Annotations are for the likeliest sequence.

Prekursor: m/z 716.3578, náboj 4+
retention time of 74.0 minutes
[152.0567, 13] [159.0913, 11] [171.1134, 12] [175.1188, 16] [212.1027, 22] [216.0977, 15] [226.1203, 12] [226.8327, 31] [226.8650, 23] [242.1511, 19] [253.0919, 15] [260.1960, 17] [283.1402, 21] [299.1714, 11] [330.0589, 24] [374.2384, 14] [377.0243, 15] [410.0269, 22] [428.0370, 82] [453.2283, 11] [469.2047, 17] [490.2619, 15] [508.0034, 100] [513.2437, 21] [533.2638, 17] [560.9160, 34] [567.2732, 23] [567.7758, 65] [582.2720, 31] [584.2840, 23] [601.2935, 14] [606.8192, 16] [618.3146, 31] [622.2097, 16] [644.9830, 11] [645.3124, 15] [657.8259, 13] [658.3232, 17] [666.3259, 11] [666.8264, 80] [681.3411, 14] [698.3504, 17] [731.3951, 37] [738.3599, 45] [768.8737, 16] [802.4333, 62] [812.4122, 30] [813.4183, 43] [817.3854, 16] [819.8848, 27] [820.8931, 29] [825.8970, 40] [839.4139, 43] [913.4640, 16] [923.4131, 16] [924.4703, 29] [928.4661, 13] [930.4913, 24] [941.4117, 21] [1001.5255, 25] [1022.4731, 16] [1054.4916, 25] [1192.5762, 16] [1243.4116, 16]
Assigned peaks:
260.1960,y2 +LK
618.3146,y5 +QDD
731.3951,y6 +I
802.4333,y7 +A
930.4913,y8 +Q
1001.5255,y9 +A
606.8192,y11²⁺ +PN
253.0919,b2 +HD
513.2437,b4 +FI
584.2840,b5 +A
941.4117,b9
1054.4916,b10 +L
768.8737,b14²⁺
825.8970,b15²⁺ +N
644.9830,b18³⁺ +PNA
601.2935,y5-NH3
913.4640,y8-NH3
923.4131,b9-H2O
817.3854,b15-NH3²⁺
1022.4731,b19-NH3²⁺
283.1402,int. PNA
299.1714,int. IAN
469.2047,int. PQEN
645.3124,b18³⁺ iso1
Candidates:
1. HDFIANGGELKPQENPNAQAIQDDLK (99%)
Backbone bonds with an ion: 13 of 25; Neutral mass: 2861.402 Da; Residues the ladder does not order: H1-D2, F3-I4, N6-E9, K11-E14, P16-N17, Q22-D24, L25-K26

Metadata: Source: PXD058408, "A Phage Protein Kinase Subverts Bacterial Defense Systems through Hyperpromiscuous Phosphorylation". The sample is from Escherichia coli. enzyme=trypsin. Note that fragmentation was by HCD.